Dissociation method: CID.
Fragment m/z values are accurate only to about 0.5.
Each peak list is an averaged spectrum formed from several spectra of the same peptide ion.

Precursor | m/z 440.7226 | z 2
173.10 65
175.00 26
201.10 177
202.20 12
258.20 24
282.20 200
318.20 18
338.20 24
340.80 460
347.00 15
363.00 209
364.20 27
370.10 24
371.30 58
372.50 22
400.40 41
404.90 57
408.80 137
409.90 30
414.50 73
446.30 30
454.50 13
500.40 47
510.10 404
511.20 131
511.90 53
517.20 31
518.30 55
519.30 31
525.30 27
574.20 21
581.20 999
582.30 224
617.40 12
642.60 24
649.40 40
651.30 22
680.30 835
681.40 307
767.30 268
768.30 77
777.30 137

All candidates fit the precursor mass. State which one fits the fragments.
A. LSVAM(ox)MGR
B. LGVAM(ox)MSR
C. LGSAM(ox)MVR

Pick A, LSVAM(ox)MGR. Compare the matched b and y ions: 11 for A, 3 for B and 4 for C.

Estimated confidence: 98%
Ion assignments: 175.00 = y1, 363.00 = y3, 510.10 = y4, 581.20 = y5, 680.30 = y6, 340.80 = y6++, 767.30 = y7, 201.10 = b2, 371.30 = b4, 518.30 = b5, 649.40 = b6, 282.20 = b3-H2O, 173.10 = a2, 511.20 = y4 isotope, 582.30 = y5 isotope, 681.40 = y6 isotope, 768.30 = y7 isotope